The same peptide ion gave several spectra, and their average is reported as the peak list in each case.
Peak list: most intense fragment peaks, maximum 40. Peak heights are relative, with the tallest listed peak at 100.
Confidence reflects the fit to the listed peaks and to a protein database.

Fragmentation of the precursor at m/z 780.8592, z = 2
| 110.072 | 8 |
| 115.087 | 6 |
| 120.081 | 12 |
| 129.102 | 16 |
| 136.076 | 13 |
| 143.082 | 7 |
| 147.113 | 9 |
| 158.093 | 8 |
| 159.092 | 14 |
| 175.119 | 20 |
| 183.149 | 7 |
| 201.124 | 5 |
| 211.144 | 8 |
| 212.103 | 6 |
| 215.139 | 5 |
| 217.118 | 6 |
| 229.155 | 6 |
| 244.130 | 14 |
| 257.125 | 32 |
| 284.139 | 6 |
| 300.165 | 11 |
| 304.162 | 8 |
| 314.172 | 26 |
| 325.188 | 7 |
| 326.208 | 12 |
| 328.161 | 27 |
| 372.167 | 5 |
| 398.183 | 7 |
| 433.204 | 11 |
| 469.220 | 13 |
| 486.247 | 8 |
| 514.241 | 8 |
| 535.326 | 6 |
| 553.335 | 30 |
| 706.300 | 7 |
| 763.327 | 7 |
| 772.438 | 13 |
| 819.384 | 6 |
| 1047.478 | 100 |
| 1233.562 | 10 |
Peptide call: AANAWPMLSADEER (confidence 0.99)
Mods: none
Formula: C66H101N19O23S
Explained intensity: 59%
Source protein: RNA polymerase sigma factor RpoH (rpoH, P0AGB3)
Protein positions: 22-35
Peak assignments: 175.12 -> y1 | 304.16 -> y2 | 433.20 -> y3 | 706.30 -> y6 | 819.38 -> y7 | 1047.48 -> y9 | 1233.56 -> y10 | 143.08 -> b2 | 257.13 -> b3 | 328.16 -> b4 | 514.24 -> b5 | 158.09 -> y1-NH3 | 115.09 -> a2 | 300.17 -> a4 | 486.25 -> a5 | 201.12 -> int LS | 284.14 -> int WP | 372.17 -> int NAW | 469.22 -> int NAWP | 159.09 -> W immonium

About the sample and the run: Biological source: Escherichia coli. Ion dissociation was performed by HCD.